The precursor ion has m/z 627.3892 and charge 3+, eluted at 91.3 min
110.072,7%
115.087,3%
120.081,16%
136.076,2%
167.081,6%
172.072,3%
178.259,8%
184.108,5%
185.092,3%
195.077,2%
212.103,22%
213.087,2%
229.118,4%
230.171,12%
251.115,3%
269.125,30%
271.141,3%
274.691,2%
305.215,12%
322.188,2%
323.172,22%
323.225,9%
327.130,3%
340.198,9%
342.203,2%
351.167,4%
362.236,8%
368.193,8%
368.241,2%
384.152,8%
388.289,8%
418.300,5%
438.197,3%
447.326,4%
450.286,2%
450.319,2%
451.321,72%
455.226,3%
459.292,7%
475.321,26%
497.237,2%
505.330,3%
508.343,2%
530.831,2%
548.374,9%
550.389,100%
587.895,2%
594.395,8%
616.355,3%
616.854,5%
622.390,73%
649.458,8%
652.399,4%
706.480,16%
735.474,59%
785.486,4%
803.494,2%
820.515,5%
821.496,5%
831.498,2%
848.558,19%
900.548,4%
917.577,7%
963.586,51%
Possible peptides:
- [+304.2071]-GLFIIDPNGVVK[+304.2071] 99%
Error: +1.6 ppm
Share of listed intensity explained: 79%
Neutral mass: 1879.146 Da
Annotated peaks: y2 at 550.389, b3 at 622.390, y1 at 451.321, b4 at 735.474, b6 at 963.586, int PNG at 269.125, b2 at 475.321, int PN at 212.103, b5 at 848.558, y4 at 706.480, immonium F at 120.081, tag ion at 305.215, int DPNG at 384.152, int PNGV at 368.193, b1 at 362.236, a3 at 594.395, y3 at 649.458, y6 at 917.577, y6 2+ at 459.292, y5 at 820.515, int PN-CO at 184.108, a2 at 447.326, int ID at 229.118, y6-NH3 at 900.548, int NGV at 271.141, int DP-CO at 185.092, int NG at 172.072, int DPN at 327.130, int IID at 342.203, int DP at 213.087, y5-NH3 at 803.494

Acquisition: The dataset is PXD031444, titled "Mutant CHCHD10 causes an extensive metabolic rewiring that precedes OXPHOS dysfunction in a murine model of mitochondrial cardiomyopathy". Material from Mus musculus was analysed. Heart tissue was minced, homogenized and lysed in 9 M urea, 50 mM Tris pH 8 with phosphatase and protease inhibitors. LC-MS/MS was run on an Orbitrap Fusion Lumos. Conditions of this sample: material: heart. Protease used: trypsin. Data were collected with HCD fragmentation on Orbitrap Fusion Lumos.